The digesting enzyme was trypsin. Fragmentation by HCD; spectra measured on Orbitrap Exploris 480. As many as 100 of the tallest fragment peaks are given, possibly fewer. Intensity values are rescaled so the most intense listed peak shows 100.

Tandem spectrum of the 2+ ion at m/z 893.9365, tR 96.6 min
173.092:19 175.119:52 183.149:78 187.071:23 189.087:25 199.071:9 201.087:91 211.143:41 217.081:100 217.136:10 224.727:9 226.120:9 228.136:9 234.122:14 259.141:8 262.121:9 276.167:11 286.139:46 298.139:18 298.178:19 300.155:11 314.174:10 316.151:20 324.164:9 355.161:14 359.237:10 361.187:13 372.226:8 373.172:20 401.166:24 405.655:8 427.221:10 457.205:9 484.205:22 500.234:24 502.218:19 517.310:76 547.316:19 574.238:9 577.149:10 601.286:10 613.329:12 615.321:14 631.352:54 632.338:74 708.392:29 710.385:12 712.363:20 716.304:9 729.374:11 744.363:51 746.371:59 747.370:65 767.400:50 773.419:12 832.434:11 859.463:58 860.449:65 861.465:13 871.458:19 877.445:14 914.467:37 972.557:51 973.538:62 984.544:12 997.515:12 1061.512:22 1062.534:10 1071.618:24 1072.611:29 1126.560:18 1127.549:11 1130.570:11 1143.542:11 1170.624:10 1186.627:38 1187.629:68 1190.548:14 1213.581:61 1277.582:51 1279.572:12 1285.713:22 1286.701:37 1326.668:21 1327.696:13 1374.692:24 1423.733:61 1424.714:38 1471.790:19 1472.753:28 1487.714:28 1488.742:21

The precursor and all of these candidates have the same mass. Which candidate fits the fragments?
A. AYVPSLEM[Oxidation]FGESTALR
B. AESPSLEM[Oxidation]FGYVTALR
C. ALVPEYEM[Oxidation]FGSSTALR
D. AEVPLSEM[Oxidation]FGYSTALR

Final answer: D, AEVPLSEM[Oxidation]FGYSTALR.

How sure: 0.99
Assigned peaks: 175.119 [y1+] | 359.237 [y3+] | 547.316 [y5+] | 710.385 [y6+] | 767.400 [y7+] | 914.467 [y8+] | 1061.512 [y9+] | 1190.548 [y10+] | 1277.582 [y11+] | 1487.714 [y13+] | 744.363 [y13++] | 201.087 [b2+] | 300.155 [b3+] | 997.515 [y9-CH4SO+] | 1213.581 [y11-CH4SO+] | 1326.668 [y12-CH4SO+] | 712.363 [y13-CH4SO++] | 173.092 [a2+]